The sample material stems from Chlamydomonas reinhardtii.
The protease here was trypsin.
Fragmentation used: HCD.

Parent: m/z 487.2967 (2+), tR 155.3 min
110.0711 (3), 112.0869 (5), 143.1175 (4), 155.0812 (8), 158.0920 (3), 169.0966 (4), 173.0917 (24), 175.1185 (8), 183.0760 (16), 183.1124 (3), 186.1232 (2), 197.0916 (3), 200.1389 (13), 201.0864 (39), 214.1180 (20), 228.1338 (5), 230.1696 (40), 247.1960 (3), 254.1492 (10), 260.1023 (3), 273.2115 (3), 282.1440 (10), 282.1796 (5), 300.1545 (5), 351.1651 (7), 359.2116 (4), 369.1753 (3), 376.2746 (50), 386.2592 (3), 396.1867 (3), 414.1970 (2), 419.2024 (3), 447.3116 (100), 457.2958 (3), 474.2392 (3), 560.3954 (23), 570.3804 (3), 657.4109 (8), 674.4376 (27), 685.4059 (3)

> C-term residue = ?
Residue: lysine (K).

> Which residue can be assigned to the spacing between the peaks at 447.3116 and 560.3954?
The step is 113.0838; leucine or isoleucine (L/I) has residue mass 113.0841 and matches it.

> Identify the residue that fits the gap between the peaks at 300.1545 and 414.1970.
Measured gap 114.0425 versus residue mass 114.0429: a match to asparagine (N).

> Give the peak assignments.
[(376.27, "y1 +K(tmt)"), (447.31, "y2 +A"), (560.40, "y3 +I"), (674.44, "y4 +N"), (201.09, "b2 +EA"), (300.15, "b3 +V"), (414.20, "b4 +N"), (657.41, "y4-17"), (183.08, "b2-18"), (282.14, "b3-18"), (396.19, "b4-18"), (173.09, "a2"), (186.12, "VN-28 internal"), (200.14, "NI-28 internal"), (214.12, "VN internal"), (228.13, "NI internal"), (230.17, "cleaved tag")]

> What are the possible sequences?
EAVNIAK(tmt)
Reliability: near certain

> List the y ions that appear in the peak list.
y1, y2, y3 and y4.